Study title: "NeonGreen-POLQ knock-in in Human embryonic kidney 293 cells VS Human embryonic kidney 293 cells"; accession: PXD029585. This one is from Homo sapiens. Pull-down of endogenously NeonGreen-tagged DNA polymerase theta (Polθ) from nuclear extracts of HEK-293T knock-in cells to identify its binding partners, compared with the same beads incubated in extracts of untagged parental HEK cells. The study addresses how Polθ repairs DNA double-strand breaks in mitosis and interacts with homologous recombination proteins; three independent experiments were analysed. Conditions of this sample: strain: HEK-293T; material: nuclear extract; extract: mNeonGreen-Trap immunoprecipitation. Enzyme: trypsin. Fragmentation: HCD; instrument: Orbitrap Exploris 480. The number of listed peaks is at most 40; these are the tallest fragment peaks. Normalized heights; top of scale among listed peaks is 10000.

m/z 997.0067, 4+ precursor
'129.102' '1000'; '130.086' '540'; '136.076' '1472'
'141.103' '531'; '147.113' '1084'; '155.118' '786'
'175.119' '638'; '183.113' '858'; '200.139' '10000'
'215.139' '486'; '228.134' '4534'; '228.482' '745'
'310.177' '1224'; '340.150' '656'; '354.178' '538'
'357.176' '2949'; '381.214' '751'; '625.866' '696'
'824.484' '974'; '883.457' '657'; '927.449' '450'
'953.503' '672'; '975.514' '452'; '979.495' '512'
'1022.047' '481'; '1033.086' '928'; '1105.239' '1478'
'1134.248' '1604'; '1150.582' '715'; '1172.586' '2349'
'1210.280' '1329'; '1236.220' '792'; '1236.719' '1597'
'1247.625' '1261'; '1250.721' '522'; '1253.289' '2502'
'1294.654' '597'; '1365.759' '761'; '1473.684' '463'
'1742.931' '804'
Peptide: NIEIDSPYEISRAPDELHYTYLDTFGRPVIVAYK, good, 90%
Mods: none
Molecular formula: C183H274N44O56
Theoretical neutral mass: 3983.9945 Da
Precursor mass error: +0.8 ppm
Protein match: Dolichyl-diphosphooligosaccharide--protein glycosyltransferase subunit 1 (RPN1, P04843)
Location: 380-413
Precursor neutral mass: 3983.998 Da
Order not shown by the fragments: N1-I2, P7-E9, I10-L17, T20-L22, T24-V31
Annotation: 129.102 is y1-18 | 130.086 is y1-17 | 136.076 is immonium Y | 147.113 is y1 | 200.139 is a2 | 228.134 is b2 | 310.177 is y2 | 340.150 is b3-17 | 357.176 is b3 | 381.214 is y3 | 625.866 is y11^2 | 953.503 is y16^2 | 975.514 is y25^3 | 1022.047 is y17^2 | 1105.239 is y28^3 | 1134.248 is y29^3 | 1172.586 is y30^3 | 1210.280 is y31^3 | 1250.721 is y11 | 1253.289 is y32^3 | 1365.759 is y12 | 1742.931 is y15